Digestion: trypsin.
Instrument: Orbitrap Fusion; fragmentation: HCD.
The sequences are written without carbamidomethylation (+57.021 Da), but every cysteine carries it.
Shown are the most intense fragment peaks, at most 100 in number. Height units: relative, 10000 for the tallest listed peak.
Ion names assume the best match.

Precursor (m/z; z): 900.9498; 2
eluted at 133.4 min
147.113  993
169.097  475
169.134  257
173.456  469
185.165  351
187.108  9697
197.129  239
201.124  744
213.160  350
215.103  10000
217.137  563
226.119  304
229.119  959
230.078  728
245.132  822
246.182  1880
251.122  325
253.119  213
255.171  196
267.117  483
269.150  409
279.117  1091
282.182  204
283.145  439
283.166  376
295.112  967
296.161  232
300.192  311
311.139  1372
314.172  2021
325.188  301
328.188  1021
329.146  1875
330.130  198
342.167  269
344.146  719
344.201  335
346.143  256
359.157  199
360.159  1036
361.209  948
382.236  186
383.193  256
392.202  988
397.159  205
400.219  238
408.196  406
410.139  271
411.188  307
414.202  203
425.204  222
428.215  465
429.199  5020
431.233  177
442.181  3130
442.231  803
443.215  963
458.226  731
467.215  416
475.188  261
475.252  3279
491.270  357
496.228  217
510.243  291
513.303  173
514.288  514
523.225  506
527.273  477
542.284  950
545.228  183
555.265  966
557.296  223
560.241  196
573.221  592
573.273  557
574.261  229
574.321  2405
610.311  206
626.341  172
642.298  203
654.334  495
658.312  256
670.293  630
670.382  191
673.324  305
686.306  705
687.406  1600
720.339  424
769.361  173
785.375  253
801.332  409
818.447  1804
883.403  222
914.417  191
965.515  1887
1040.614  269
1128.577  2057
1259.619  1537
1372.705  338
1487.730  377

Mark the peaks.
{"147.11": "y1", "246.18": "y2", "361.21": "y3", "475.25": "y4", "574.32": "y5", "687.41": "y6", "818.45": "y7", "965.52": "y8", "1128.58": "y9", "1259.62": "y10", "1372.71": "y11", "1487.73": "y12", "215.10": "b2", "314.17": "b3", "429.20": "b4", "542.28": "b5", "673.32": "b6", "458.23": "y4-NH3", "557.30": "y5-NH3", "670.38": "y6-NH3", "296.16": "b3-H2O", "411.19": "b4-H2O", "187.11": "a2", "514.29": "a5", "185.17": "LV-CO internal", "201.12": "DI-CO internal", "213.16": "LV internal", "217.14": "IM-CO internal", "229.12": "DI internal", "230.08": "ND internal", "245.13": "IM internal", "251.12": "FM-CO internal", "267.12": "MY-CO internal", "279.12": "FM internal", "283.15": "YF-CO internal", "295.11": "MY internal", "311.14": "YF internal", "328.19": "VDI internal", "329.15": "VND internal", "344.20": "MLV internal", "360.16": "DIM internal", "392.20": "FML internal", "408.20": "IMY internal", "428.22": "VNDV internal", "442.18": "MYF internal", "442.23": "LVND internal", "491.27": "FMLV internal", "523.23": "DIMY internal", "555.27": "IMYF internal", "573.22": "MYFM internal"}

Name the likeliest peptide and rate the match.
DVVDIMYFMLVNDVK
Estimated probability: 99%

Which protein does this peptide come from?
ADP-L-glycero-D-manno-heptose-6-epimerase (hldD, Q8RIA5), residues 226 to 240.